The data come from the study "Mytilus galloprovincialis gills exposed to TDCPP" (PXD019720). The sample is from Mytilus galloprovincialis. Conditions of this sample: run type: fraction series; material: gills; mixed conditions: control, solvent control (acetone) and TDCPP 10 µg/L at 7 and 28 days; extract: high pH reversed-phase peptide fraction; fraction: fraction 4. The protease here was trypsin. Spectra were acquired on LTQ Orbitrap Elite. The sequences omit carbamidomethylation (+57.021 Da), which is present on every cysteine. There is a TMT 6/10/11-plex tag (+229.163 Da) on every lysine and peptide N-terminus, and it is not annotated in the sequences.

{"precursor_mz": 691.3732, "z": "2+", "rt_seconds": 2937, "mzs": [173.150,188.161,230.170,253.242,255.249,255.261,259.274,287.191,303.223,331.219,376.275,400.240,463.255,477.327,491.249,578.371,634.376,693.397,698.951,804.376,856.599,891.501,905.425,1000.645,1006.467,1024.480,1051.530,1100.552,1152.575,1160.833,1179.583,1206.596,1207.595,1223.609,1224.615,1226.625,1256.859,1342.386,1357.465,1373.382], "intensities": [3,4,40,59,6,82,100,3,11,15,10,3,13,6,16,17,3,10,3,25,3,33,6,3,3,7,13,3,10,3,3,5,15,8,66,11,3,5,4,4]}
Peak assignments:
  376.275 y1
  477.327 y2
  578.371 y3
  693.397 y4
  891.501 y6
  1051.530 y7
  331.219 b1
  491.249 b2
  804.376 b5
  905.425 b6
  1006.467 b7
  303.223 a1
  463.255 a2
  230.170 tag ion
Likeliest peptide: TCPTDTTK
Probability correct: 99%
Close rivals: nothing close
Modified residues: only the fixed ones; Formula: C52[13C]8H102N12[15N]2O20S; Backbone bonds with an ion: 6 of 7; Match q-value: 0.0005; Precursor neutral mass: 1380.732 Da; Residues the ladder does not order: P3-T4